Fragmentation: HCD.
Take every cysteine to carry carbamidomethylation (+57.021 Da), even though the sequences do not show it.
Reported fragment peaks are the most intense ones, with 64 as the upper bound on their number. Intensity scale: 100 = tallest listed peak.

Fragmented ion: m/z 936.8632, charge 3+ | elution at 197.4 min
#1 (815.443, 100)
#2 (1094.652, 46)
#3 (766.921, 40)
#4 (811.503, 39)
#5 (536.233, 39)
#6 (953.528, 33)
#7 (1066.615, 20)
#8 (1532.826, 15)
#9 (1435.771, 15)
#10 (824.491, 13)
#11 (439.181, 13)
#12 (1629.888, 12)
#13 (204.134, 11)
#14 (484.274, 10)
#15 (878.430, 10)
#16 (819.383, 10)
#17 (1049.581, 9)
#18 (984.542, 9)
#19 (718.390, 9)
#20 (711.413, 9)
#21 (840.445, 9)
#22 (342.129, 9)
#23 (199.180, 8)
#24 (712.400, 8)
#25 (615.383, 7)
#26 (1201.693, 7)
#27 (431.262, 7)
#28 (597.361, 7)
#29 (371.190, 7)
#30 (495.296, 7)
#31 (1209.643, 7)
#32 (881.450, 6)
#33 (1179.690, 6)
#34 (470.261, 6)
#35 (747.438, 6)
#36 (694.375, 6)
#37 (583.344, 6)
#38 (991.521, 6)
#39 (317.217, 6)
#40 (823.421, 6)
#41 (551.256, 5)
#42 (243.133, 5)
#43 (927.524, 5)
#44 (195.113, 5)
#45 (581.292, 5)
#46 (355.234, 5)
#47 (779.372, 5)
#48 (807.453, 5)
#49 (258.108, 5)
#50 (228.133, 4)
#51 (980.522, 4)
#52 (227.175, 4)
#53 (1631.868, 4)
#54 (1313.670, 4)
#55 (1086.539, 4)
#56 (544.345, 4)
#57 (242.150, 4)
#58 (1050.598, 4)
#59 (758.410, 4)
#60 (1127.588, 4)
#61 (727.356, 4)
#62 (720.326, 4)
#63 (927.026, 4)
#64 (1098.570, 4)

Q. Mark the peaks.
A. 204.134 is y2, 317.217 is y3, 431.262 is y4, 544.345 is y5, 615.383 is y6, 811.503 is y8, 1094.652 is y11, 1435.771 is y14, 718.390 is y14^2, 1532.826 is y15, 766.921 is y15^2, 1629.888 is y16, 815.443 is y16^2, 1049.581 is y20^2, 227.175 is b2, 355.234 is b3, 484.274 is b4, 597.361 is b5, 711.413 is b6, 824.491 is b7, 953.528 is b8, 1066.615 is b9, 1179.690 is b10, 758.410 is y15-NH3^2, 984.542 is y19-NH3^2, 694.375 is b6-NH3, 807.453 is b7-NH3, 199.180 is a2, 195.113 is PP internal, 228.133 is LN internal, 242.150 is IQ internal, 243.133 is EL internal, 258.108 is QE internal, 342.129 is PED internal, 371.190 is IQE internal, 439.181 is PPED internal, 470.261 is ELNL internal, 536.233 is PPPED internal

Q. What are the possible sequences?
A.
1. IIQELNLEILPPPEDPSVPVALNIGK (prob. 0.99)